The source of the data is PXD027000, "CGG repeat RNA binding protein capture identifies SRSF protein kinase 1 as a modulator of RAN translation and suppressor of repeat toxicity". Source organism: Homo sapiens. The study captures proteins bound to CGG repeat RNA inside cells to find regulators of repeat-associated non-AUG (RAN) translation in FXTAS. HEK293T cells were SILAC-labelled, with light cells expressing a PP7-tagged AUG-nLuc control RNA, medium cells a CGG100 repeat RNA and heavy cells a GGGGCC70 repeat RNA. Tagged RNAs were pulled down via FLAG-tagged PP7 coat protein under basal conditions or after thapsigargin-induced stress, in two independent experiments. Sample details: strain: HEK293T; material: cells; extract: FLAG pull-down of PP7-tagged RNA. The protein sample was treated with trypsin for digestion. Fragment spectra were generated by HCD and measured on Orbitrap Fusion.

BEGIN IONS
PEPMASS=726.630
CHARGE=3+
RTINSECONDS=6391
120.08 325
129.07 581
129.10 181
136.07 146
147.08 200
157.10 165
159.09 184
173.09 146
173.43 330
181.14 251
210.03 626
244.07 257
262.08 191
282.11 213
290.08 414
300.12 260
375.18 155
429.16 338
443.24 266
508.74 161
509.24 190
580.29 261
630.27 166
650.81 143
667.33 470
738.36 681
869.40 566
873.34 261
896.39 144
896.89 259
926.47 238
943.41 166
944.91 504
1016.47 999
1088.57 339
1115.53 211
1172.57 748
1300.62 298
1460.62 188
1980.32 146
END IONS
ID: EC[Carbamidomethyl]PSDEC[Carbamidomethyl]GAGVFMASHFDR[Label:13C(6)]
Assignment confidence: 99%
PTMs: carbamidomethylation on C2, carbamidomethylation on C7 and a heavy SILAC label on R19; Formula: C83[13C]6H130N26O32S3; Calculated mass: 2176.8708 Da; Bonds covered: 12 of 18; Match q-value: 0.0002; Taxon: Homo sapiens; Precursor neutral mass: 2176.868 Da
Peaks accounted for: 1016.47 y8, 1172.57 y10, 738.36 y6, 129.07 internal GA, 869.40 y7, 944.91 y17++, 667.33 y5, 290.08 b2, 429.16 internal PSDE, 120.08 immonium F, 1300.62 y12, 443.24 y3, 580.29 y4, 300.12 internal PSD, 896.89 y16++ 13C, 181.14 y1, 282.11 internal PSD-H2O, 1115.53 y9, 262.08 a2, 509.24 y8++ 13C, 129.10 internal GV-CO, 630.27 y17+++, 157.10 internal GV, 508.74 y8++, 896.39 y16++, 650.81 y12++